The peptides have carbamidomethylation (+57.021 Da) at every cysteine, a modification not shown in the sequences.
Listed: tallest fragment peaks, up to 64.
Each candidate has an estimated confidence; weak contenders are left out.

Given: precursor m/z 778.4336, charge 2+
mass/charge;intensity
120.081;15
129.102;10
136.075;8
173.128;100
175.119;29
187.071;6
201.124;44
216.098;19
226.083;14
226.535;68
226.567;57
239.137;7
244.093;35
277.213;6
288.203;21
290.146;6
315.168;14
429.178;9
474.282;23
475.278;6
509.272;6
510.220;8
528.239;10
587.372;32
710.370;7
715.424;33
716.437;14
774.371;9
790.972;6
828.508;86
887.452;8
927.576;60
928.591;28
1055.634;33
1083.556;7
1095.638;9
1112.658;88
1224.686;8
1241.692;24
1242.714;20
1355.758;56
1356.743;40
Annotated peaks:
m/z 175.119: y1
m/z 288.203: y2
m/z 474.282: y3
m/z 587.372: y4
m/z 715.424: y5
m/z 828.508: y6
m/z 927.576: y7
m/z 1055.634: y8
m/z 1112.658: y9
m/z 1241.692: y10
m/z 1355.758: y11
m/z 201.124: b2
m/z 315.168: b3
m/z 1095.638: y9-NH3
m/z 1224.686: y10-NH3
m/z 173.128: a2
m/z 187.071: int EG
m/z 216.098: int NE-CO
m/z 226.083: int NE-H2O
m/z 244.093: int NE
Peptide call: TVNEGQVLQLWLR (99%)
Modified residues: none; Elemental formula: C70H114N20O20; Calculated monoisotopic mass: 1554.8518 Da; Intensity explained: 67%; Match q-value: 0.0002; Protein: NADP-dependent oxidoreductase domain-containing protein (FOMPIDRAFT_1024563, S8DZX5); Location: 221-233; Residues the ladder does not order: T1-V2

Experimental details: Sample from Fomitopsis pinicola. Protein digestion was performed with trypsin. Spectra were acquired on Orbitrap Exploris 480.